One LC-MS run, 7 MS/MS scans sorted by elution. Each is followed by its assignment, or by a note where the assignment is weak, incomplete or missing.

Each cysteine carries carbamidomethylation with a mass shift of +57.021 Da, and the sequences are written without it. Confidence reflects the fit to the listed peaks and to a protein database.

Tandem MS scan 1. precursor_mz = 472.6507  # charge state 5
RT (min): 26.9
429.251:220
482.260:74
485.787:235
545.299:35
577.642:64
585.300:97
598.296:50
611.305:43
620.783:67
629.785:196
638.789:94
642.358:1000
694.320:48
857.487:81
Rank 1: EKEIEM[Oxidation]QKEDLLSKPEQIR
Probability correct: 0.90
Theoretical neutral mass: 2358.2101 Da
Error: +3.0 ppm
Intensity explained: 89%
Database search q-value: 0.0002
Peak annotations: 429.251 y7++; 482.260 b4-H2O; 485.787 y8++; 545.299 y4; 577.642 y14+++; 611.305 b5-H2O; 629.785 b10-H2O++; 638.789 b10++; 642.358 y5; 857.487 y7

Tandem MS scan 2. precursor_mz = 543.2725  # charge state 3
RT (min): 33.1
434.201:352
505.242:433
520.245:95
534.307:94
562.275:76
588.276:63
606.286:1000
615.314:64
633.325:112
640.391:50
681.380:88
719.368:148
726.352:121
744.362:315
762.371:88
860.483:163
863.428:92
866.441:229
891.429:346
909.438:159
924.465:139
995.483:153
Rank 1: EFIDKEFITASDGR
Probability correct: 0.90
Theoretical neutral mass: 1626.7890 Da
Error: +4.1 ppm
Intensity explained: 81%
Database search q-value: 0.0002
Peak annotations: 434.201 y4; 505.242 y5; 520.245 internal DKEF; 588.276 y6-H2O; 606.286 y6; 615.314 b5-H2O; 633.325 b5; 719.368 y7; 744.362 b6-H2O; 762.371 b6; 866.441 y8; 891.429 b7-H2O; 909.438 b7; 995.483 y9

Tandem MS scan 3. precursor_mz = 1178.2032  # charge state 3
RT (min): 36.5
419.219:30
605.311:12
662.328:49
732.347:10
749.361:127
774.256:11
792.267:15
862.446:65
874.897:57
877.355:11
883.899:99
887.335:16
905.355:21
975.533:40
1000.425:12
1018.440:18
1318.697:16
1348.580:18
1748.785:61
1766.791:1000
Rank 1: AMKEIVNCSEQEIYAMLVECNMNADEAITR
Probability correct: 0.40
Other possibilities: QYFVSSDVGGGKMQWYAFHEEPAGGADAPNGMK selected as M+1 (prob. 0.10)
More than one sequence is compatible with the scan.
Peak annotations (top candidate): 874.897 b15-H2O++; 883.899 b15++; 1748.785 b15-H2O; 1766.791 b15

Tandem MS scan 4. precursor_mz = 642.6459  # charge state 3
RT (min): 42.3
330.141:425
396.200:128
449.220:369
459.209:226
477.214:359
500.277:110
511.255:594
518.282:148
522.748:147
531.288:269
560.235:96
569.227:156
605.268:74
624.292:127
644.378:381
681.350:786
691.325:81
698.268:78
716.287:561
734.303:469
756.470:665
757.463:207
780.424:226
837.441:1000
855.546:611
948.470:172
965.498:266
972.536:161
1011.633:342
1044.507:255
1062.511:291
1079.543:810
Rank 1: EDVENFINQGVYEIEK
Probability correct: 0.90
Theoretical neutral mass: 1924.9054 Da
Error: +5.4 ppm
Intensity explained: 47%
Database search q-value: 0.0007
Protein: Serine protease SPPA, chloroplastic (SPPA, Q9C9C0)
Peak annotations: 500.277 y4-H2O; 518.282 y4; 569.227 b5-H2O; 681.350 y5; 716.287 b6-H2O; 734.303 b6; 780.424 y6; 837.441 y7; 948.470 y8-NH3; 965.498 y8; 1062.511 y9-NH3; 1079.543 y9

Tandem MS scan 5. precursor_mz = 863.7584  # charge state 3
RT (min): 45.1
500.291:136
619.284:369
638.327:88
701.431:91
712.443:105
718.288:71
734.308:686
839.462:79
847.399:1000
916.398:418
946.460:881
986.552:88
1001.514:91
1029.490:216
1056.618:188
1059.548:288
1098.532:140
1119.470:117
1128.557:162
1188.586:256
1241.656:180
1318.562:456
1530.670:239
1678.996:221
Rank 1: IVPFGVVGEDDICEIVLDSNDQR
Probability correct: 0.90
Theoretical neutral mass: 2588.2428 Da
Error: +4.1 ppm
Intensity explained: 65%
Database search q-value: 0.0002
Peak annotations: 500.291 internal PFGVV; 619.284 y5; 712.443 b7; 734.308 y6; 847.399 y7; 946.460 y8; 1029.490 y18-H2O++; 1059.548 y9; 1128.557 b11; 1188.586 y10; 1241.656 b12

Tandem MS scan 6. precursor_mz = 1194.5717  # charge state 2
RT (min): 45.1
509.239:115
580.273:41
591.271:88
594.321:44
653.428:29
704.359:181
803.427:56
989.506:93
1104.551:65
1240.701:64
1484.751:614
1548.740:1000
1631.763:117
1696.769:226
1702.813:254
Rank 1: FFVDIAM[Oxidation]PSM[Oxidation]LDWVLGGNSEK
Probability correct: 0.90
Theoretical neutral mass: 2387.1178 Da
Error: +4.6 ppm
Intensity explained: 60%
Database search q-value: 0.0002
Peak annotations: 509.239 b4; 591.271 y6; 704.359 y7; 803.427 y8; 989.506 y9; 1548.740 y14; 1702.813 y16-CH4SO

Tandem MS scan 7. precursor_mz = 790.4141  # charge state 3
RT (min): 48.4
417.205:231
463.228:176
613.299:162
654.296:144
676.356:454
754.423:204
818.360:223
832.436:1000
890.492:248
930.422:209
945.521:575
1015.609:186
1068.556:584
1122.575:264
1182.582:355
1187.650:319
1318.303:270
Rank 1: [Gln->pyro-Glu]-QLHTLANALLEYETLTAEDIK
Probability correct: 0.90
Theoretical neutral mass: 2368.2162 Da
Error: +1.8 ppm
Intensity explained: 46%
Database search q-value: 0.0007
Peak annotations: 676.356 y6; 832.436 b8; 890.492 y8; 945.521 b9; 1187.650 b11

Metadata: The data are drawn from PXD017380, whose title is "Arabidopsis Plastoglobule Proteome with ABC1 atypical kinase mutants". The sample derives from Arabidopsis thaliana. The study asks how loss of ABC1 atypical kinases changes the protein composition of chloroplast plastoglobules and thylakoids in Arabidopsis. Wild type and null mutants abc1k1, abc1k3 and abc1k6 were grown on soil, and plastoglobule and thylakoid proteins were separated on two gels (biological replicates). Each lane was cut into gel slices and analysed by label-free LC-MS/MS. Conditions of this sample: strain: Col-0; time: 2.5 weeks growth; medium: soil, 16 hour photoperiod. The peptides come from proteins digested with trypsin. Mass spectrometer used: Q Exactive.